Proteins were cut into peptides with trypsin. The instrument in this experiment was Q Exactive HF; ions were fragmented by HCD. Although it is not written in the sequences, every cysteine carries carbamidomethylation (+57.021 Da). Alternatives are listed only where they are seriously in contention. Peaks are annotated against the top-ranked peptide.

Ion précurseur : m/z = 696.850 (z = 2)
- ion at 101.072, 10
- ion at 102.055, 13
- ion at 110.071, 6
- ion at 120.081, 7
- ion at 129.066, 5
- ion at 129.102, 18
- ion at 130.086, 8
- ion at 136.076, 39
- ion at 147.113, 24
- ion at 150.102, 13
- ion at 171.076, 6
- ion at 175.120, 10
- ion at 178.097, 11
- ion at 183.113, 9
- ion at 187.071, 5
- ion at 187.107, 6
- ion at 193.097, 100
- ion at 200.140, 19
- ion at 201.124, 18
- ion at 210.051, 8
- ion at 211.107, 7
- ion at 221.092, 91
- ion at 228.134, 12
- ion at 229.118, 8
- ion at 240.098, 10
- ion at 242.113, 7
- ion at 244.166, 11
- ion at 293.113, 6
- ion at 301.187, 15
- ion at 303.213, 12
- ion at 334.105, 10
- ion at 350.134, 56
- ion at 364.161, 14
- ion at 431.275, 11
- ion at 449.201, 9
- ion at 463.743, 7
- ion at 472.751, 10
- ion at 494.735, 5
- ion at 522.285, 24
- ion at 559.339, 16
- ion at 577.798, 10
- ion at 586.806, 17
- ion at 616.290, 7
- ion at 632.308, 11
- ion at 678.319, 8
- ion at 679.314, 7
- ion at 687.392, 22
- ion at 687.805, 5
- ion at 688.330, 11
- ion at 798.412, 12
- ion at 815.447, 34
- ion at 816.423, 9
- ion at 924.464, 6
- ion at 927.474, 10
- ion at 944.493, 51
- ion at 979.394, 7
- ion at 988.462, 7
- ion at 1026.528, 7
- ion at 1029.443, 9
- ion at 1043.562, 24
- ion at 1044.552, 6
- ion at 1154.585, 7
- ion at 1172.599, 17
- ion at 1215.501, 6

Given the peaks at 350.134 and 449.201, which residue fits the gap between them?
The difference is 99.067, which corresponds to valine (V), residue mass 99.068.

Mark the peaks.
a2 at 193.097, b2 at 221.092, b3 at 350.134, y7 at 944.493, Imm-Y at 136.076, y6 at 815.447, y1 at 147.113, y8 at 1043.562, y8++ at 522.285, y5 at 687.392, y1-H2O at 129.102, int(EV-CO) at 201.124, y9++ at 586.806, y9 at 1172.599, y4 at 559.339, Imm-E at 102.055, y6-NH3 at 798.412, y2 at 303.213, y3 at 431.275, precursor-NH3++ at 688.330, y7-NH3 at 927.474, y9-H2O++ at 577.798, y7++ at 472.751, Imm-Q at 101.072, b4 at 449.201, y1-NH3 at 130.086, int(EV) at 229.118, y7-H2O++ at 463.743, y8-NH3 at 1026.528, y9-H2O at 1154.585, int(EV-H2O) at 211.107, int(YE) at 293.113

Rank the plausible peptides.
{"GYEVEQQQQRK": "99%"}

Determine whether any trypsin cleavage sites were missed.
The chain stayed uncut after R10, which makes 1.

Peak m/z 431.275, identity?
That peak, m/z 431.275, is y3: the last 3 residues (QRK), charge 1+.

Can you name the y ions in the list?
y1, y2, y3, y4, y5, y6, y7, y8 and y9.

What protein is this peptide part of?
Vitellogenin-2 (vit-2, P05690, Caenorhabditis elegans), residues 1556 to 1566.